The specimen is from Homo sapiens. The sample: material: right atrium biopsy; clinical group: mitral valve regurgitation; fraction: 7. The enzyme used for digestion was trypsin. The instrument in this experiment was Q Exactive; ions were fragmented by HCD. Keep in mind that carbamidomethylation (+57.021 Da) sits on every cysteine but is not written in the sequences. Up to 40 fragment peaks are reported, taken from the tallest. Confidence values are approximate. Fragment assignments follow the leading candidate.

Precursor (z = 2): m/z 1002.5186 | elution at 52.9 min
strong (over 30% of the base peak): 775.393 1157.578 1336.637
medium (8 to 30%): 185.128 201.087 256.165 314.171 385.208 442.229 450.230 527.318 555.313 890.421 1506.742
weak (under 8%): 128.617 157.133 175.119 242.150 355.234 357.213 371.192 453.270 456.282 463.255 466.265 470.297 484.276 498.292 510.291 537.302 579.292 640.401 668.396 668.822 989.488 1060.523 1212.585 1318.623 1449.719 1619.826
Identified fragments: no ion series assigned
Ranking: unknown
Observed mass: 2003.023 Da